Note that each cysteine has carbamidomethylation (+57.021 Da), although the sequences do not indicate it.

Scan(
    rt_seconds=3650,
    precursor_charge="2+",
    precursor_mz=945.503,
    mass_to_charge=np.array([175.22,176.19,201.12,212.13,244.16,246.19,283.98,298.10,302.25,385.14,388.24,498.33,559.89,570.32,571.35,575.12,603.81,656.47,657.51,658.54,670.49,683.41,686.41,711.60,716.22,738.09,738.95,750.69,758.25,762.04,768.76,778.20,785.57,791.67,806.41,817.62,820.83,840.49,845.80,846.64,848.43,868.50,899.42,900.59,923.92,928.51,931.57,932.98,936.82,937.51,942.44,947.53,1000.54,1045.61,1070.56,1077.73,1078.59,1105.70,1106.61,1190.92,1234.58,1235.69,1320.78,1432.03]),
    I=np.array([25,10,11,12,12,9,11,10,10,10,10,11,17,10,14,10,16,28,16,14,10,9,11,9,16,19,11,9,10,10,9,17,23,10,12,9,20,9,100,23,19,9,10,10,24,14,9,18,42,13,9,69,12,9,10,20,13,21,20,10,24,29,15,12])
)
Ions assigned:
  845.80 y14++
  936.82 precursor-H2O++
  656.47 y6
  175.22 y1
  1234.58 b10
  785.57 y7
  1105.70 b9
  1077.73 y9
  657.51 y6 M+1
  571.35 b5
  1078.59 y9 M+1
  201.12 b2
  302.25 b3
  1190.92 y10
  246.19 y2
  683.41 b6-NH3
Candidates:
  AETLREIYEEPVTLAR (confidence 0.99)
Modified residues: none
Monoisotopic mass: 1888.9894 Da
Backbone bonds with an ion: 9 of 15
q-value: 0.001

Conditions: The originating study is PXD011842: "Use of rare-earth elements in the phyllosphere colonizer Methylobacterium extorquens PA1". In terms of species, the sample is from Methylorubrum extorquens PA1. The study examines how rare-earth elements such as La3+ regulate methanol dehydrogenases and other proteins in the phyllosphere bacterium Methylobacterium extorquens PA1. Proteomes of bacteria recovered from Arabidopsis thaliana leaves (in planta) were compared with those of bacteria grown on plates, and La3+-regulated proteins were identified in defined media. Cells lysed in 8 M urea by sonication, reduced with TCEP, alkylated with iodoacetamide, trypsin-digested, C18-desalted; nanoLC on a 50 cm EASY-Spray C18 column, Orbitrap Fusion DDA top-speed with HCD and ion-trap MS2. Sample details: strain: PA1; material: bacterial cells. The protease here was trypsin. The mass spectrometer used was Orbitrap Fusion, with HCD as the fragmentation method. Fragment masses are of low resolution, good to about 0.5 m/z.